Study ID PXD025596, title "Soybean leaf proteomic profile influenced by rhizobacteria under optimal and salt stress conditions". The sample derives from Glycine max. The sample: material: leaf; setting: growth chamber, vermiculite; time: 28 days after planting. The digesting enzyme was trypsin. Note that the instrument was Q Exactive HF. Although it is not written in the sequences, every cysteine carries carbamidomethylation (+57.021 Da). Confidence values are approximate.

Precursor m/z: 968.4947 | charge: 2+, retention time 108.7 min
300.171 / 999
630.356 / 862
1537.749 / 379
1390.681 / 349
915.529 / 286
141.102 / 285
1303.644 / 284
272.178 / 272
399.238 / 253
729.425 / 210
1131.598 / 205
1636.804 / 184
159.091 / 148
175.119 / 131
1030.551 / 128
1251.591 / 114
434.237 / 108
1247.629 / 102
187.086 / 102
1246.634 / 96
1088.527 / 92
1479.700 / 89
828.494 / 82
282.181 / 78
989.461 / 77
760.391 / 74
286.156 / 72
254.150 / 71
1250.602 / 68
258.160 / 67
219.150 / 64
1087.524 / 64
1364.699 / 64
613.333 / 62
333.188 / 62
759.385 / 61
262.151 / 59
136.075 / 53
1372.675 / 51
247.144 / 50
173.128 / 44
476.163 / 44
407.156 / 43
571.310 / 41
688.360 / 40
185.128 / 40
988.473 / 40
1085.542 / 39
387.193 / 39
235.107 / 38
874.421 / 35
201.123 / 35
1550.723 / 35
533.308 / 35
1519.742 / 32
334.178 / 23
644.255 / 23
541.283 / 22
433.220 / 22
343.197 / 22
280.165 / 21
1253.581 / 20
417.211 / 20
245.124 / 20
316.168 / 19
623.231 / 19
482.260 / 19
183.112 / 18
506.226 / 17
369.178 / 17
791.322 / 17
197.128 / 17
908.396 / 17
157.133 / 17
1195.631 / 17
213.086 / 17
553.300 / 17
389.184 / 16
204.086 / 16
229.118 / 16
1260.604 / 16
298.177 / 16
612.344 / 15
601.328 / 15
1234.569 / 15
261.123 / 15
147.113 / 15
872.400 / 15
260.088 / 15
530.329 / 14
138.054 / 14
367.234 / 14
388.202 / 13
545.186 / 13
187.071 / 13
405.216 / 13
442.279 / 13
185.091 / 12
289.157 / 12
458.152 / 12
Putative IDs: {"IWVFSGDTDSVVPVTASR": 0.99}
Chemical formula: C87H134N22O28
Calculated monoisotopic mass: 1934.9738 Da
Matched intensity: 73%
Precursor neutral mass: 1934.975 Da
Fragment matches:
159.091	immonium W
173.128	int(VT-CO)
175.119	y1+
183.112	int(VT-H2O)
197.128	int(VP)
201.123	int(VT)
219.150	int(VF-CO)
235.107	int(FS)
245.124	y2-NH3+
247.144	int(VF)
258.160	int(WV-CO)
260.088	int(SGD)
262.151	y2+
272.178	a2+
280.165	int(PVT-H2O)
286.156	int(WV)
298.177	int(PVT)
300.171	b2+
316.168	int(VFS-H2O)
333.188	y3+
334.178	int(VFS)
399.238	b3+
407.156	int(FSGD)
417.211	y4-NH3+
433.220	int(WVF)
434.237	y4+
533.308	y5+
612.344	y6-H2O+
613.333	y6-NH3+
630.356	y6+
729.425	y7+
828.494	y8+
915.529	y9+
1030.551	y10+
1131.598	y11+
1246.634	y12+
1247.629	y12+ isotope
1303.644	y13+
1372.675	y14-H2O+
1390.681	y14+
1519.742	y15-H2O+
1537.749	y15+
1636.804	y16+